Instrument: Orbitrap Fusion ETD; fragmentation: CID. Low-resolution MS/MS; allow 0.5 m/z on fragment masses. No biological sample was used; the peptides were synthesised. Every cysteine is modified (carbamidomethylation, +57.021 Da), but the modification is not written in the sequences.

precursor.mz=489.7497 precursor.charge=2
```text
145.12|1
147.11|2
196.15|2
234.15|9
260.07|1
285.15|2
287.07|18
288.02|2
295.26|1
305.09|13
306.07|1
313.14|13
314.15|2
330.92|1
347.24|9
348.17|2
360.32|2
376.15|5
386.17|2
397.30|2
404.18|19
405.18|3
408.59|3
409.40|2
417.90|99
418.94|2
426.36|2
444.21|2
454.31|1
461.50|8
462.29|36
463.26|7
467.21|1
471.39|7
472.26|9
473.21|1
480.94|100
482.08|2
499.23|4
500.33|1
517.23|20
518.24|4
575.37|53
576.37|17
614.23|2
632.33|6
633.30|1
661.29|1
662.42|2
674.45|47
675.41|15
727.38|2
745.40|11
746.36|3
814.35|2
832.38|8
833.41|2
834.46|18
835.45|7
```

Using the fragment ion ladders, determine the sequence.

Since the precursor at m/z 489.7497 has charge 2+, its neutral mass is 977.485 Da.

y series (read from the C-terminus; start 19.018, water plus a proton):
y1 147.11: +128.09 = K/Q
y2 234.15: +87.04 = S
y3 347.24: +113.09 = L/I
y4 462.29: +115.05 = D
y5 575.37: +113.08 = L/I
y6 674.45: +99.08 = V
y7 834.46: +160.01 = C(+57.02)
Beyond the last y ion, up to the whole peptide (MH+): 144.03 = a gap that may be G + S (this step gives no order)

b ladder (N-terminus first), start = proton (1.007):
b 305.09: +304.08 = a stretch that the mass alone does not identify
b 404.18: +99.09 = V
b 517.23: +113.05 = L/I
b 632.33: +115.10 = D
b 745.40: +113.07 = L/I
b 832.38: +86.98 = S
Step from the final b ion to the whole peptide (MH+ - H2O): 128.10 = K/Q

That gives [gap 144.03]CVLDLS(K/Q); these steps do not settle the rest. L is written for L/I.

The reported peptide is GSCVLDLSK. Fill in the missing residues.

- GS: calculated 144.053, observed 144.03
Calculated mass 977.485 Da; observed 977.485 Da.

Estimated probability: 0.99
Interpreted peaks:
147.11: y1
234.15: y2
347.24: y3
462.29: y4
575.37: y5
674.45: y6
834.46: y7
417.90: y7(2+)
461.50: y8(2+)
305.09: b3
404.18: b4
517.23: b5
632.33: b6
745.40: b7
832.38: b8
287.07: b3-H2O
386.17: b4-H2O
499.23: b5-H2O
727.38: b7-H2O
814.35: b8-H2O
376.15: a4
480.94: p-H2O(2+)
405.18: b4 13C
463.26: y4 13C
500.33: b5-H2O 13C
518.24: b5 13C
576.37: y5 13C
633.30: b6 13C
675.41: y6 13C
746.36: b7 13C
833.41: b8 13C
835.45: y7 13C